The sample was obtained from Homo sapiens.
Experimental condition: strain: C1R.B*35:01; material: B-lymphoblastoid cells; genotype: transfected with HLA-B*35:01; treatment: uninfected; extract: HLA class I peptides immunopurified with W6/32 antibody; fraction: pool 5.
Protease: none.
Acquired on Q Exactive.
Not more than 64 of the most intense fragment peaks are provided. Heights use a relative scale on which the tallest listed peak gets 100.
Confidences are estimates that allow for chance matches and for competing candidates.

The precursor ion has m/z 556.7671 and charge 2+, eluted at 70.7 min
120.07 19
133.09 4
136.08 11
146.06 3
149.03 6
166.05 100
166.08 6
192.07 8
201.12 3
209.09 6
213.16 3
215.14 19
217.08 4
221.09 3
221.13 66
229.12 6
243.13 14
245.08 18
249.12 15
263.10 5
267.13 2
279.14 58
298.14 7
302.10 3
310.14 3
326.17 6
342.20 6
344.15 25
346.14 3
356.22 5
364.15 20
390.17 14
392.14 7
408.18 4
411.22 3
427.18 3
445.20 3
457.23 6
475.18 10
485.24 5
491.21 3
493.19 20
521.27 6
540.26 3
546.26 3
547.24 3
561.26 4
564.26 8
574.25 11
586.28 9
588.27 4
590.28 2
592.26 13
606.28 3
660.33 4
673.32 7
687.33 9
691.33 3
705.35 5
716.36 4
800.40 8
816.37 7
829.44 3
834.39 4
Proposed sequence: TFDEVLELM[Oxidation]
Reliability: near certain
Mods: oxidation on M9 | Elemental formula: C49H77N9O18S | Theoretical neutral mass: 1111.5107 Da | Error: +8.0 ppm | Bonds covered: 7 of 8 | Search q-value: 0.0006 | Protein match: HEAT repeat-containing protein 5B (HEATR5B, Q9P2D3)
Assigned peaks: y1 166.05, internal-EV-CO 201.12, internal-VL 213.16, y2-CH4SO 215.14, internal-DE-CO 217.08, a2 221.13, internal-EV 229.12, internal-LE 243.13, internal-DE 245.08, b2 249.12, internal-FD 263.10, y2 279.14, internal-EVL 342.20, internal-DEV 344.15, b3-H2O 346.14, internal-LEL 356.22, b3 364.15, y3-H2O 390.17, internal-FDE 392.14, y3 408.18, internal-DEVL 457.23, b4-H2O 475.18, internal-FDEV 491.21, b4 493.19, y4 521.27, a5 564.26, b5-H2O 574.25, b5 592.26, b6-H2O 687.33, b6 705.35, y7-CH4SO 800.40, b7-H2O 816.37, b7 834.39